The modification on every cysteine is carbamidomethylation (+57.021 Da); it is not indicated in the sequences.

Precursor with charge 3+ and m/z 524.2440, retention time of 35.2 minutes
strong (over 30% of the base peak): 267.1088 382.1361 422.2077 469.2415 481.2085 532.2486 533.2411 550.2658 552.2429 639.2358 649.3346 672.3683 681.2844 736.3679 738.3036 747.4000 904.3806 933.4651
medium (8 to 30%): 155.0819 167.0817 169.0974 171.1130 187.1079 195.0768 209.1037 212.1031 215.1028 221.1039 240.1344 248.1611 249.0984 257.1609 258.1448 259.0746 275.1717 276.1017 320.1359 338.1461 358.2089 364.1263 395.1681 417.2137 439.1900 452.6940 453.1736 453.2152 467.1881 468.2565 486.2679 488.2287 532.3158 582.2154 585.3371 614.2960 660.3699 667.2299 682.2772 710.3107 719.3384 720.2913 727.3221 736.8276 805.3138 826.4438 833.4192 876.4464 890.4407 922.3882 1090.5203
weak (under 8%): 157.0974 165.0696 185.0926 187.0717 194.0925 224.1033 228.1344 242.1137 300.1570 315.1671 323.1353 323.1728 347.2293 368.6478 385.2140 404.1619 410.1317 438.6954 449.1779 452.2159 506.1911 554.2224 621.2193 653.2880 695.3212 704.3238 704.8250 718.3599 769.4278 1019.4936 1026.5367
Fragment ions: y2 +QK at 275.1717; y3 +M(+15.99) at 422.2077; y4 +Q at 550.2658; y5 +V at 649.3346; y6 +S at 736.3679; y7 +P at 833.4192; y7^2 at 417.2137; y8 +G at 890.4407; y10 +AE at 1090.5203; y11^2 +H at 614.2960; b2 +VD at 215.1028; b4 +EH at 481.2085; b5 +A at 552.2429; b6 +E at 681.2844; b7 +G at 738.3036; b9 +PS at 922.3882; y2-H2O at 257.1609; y2-NH3 at 258.1448; y3-CH4SO at 358.2089; y4-CH4SO at 486.2679; y4-NH3 at 533.2411; y5-CH4SO at 585.3371; y6-CH4SO at 672.3683; y6-H2O at 718.3599; y6-NH3 at 719.3384; y7-CH4SO^2 at 385.2140; y8-CH4SO at 826.4438; y13-H2O^2 at 727.3221; b7-H2O at 720.2913; b9-H2O at 904.3806; b9-H2O^2 at 452.6940; a2 at 187.1079; a6 at 653.2880; a7 at 710.3107; GP internal at 155.0819; PS-CO internal at 157.0974; PS-H2O internal at 167.0817; PS internal at 185.0926; EG internal at 187.0717; HA internal at 209.1037; GPS-H2O internal at 224.1033; VQ internal at 228.1344; GPS internal at 242.1137; EH-H2O internal at 249.0984; EH internal at 267.1088; QM(+15.99) internal at 276.1017; SVQ internal at 315.1671; EHA-H2O internal at 320.1359; EHA internal at 338.1461; DEH-H2O internal at 364.1263; DEH internal at 382.1361; HAEG internal at 395.1681; QM(+15.99)Q internal at 404.1619; DEHA internal at 453.1736; EHAE internal at 467.1881
ID: VDEHAEGPSVQM(+15.99)QK
Estimated probability: 0.99
Other contenders: none found
Formula: C64H103N19O25S
Matched intensity: 69%
Bond coverage: 11 of 13
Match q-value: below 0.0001
Species: Ruegeria pomeroyi
Observed mass: 1569.710 Da
Likely co-fragmented peptide: IGESGAGQVTK (2+), giving b2 at 171.1130; y2 at 248.1611; b3 at 300.1570; y3 at 347.2293; y7 at 660.3699; y8 at 747.4000; y9 at 876.4464; y10 at 933.4651

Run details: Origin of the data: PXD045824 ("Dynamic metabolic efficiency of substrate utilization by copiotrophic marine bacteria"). Species listed for the study: Alteromonas macleodii and Ruegeria pomeroyi DSS-3. The sample: strain: DSS-3; material: cells; medium: acetate. Proteins were subjected to digestion with trypsin. Spectra from Orbitrap Fusion.